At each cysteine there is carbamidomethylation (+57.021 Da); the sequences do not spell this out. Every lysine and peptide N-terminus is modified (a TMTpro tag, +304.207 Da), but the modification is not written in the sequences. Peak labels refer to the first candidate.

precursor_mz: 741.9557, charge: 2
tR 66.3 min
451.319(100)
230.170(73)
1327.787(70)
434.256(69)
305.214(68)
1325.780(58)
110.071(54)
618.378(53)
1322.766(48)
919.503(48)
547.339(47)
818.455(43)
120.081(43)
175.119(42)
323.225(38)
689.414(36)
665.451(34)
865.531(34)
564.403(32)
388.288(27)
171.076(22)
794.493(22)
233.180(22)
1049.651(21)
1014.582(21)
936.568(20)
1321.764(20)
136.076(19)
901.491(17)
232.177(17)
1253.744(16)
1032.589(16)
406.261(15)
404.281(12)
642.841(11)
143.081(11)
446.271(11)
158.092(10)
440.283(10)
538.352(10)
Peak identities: 451.319 [y1 +K] | 564.403 [y2 +I] | 665.451 [y3 +T] | 794.493 [y4 +Q(+0.98)] | 865.531 [y5 +A] | 936.568 [y6 +A] | 1049.651 [y7 +L] | 434.256 [b1 +E] | 547.339 [b2 +L] | 618.378 [b3 +A] | 689.414 [b4 +A] | 818.455 [b5 +Q(+0.98)] | 919.503 [b6 +T] | 1032.589 [b7 +I] | 901.491 [b6-H2O] | 1014.582 [b7-H2O] | 406.261 [a1] | 143.081 [int(AA)] | 305.214 [tag ion]
Candidate: ELAAQ(+0.98)TIK, very high
Modified residues: deamidation on Q5
Formula: C54[13C]14H117N11[15N]4O20
Monoisotopic mass: 1481.8950 Da
Mass error: +1.2 ppm
Matched intensity: 53%
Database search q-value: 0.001
Protein match: Inter-alpha-trypsin inhibitor heavy chain H1 (ITIH1, P19827)
Residues whose order the peaks leave open: none

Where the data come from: organism=Homo sapiens. The proteins had been digested by trypsin. The mass spectrometer used was Orbitrap Exploris 480, with HCD as the fragmentation method.